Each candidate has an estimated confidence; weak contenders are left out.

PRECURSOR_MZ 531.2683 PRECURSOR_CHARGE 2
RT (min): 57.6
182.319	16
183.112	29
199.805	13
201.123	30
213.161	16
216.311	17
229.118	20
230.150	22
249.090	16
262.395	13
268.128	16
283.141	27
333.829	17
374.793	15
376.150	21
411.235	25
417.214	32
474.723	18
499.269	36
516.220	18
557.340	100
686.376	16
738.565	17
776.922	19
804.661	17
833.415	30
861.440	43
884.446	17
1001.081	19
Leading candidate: LDM[+15.9949]EPGQKK
Conf.: 0.99
Modified residues: oxidation on M3 | Precursor mass error: -0.2 ppm | Bonds covered: 4 of 8 | Organism: Chlorobaculum tepidum | Measured neutral mass: 1060.522 Da | Cleavage: one end was not made by the enzyme
Fragment matches:
201.12,a_2
229.12,b_2
283.14,internal-PGQ
376.15,b_3
411.24,internal-PGQK
417.21,y_7^2
474.72,y_8^2
499.27,parent-64^2
557.34,y_5
686.38,y_6
833.42,y_7
884.45,y_8-64

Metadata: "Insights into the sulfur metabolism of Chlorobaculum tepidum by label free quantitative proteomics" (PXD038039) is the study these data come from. Source organism: Chlorobaculum tepidum TLS. Experimental condition: material: whole cell lysate; time: 20 hours post incubation. The protease here was trypsin. Fragmentation was carried out by HCD.